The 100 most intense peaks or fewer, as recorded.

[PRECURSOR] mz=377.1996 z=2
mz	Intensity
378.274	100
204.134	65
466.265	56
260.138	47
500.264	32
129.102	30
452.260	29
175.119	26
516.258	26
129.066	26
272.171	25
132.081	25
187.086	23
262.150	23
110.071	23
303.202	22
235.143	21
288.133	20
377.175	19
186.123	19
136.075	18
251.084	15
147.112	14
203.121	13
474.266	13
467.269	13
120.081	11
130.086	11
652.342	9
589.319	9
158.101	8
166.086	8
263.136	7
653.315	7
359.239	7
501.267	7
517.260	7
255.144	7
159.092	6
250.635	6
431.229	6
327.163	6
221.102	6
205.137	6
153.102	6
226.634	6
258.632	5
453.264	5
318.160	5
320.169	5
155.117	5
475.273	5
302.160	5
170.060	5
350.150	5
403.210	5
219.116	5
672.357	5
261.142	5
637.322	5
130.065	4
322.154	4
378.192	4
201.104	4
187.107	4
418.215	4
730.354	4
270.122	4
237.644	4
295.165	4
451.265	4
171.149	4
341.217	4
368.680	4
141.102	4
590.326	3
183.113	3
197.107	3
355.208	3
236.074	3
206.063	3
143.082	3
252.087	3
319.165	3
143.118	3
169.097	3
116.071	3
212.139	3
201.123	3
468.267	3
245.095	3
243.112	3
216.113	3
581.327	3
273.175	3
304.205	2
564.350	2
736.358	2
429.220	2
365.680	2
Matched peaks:
m/z 147.11: y1
m/z 204.13: y2
m/z 303.20: y3
m/z 466.27: y4
m/z 652.34: y5
m/z 288.13: b2
m/z 129.10: y1-H2O
m/z 130.09: y1-NH3
m/z 186.12: y2-H2O
m/z 187.11: y2-NH3
m/z 318.16: y5-NH3²⁺
m/z 270.12: b2-H2O
m/z 260.14: a2
m/z 136.08: Y immonium
m/z 159.09: W immonium
m/z 205.14: y2 isotope
m/z 261.14: a2 isotope
m/z 304.21: y3 isotope
m/z 467.27: y4 isotope
Assignment: TWYVGK
P(correct): 99%
Modifications: none; Theoretical neutral mass: 752.3857 Da; Precursor error: -1.4 ppm; Intensity explained: 33%; Observed mass: 752.385 Da

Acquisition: Species: Homo sapiens. Protein cleavage by trypsin. Ion dissociation was performed by HCD.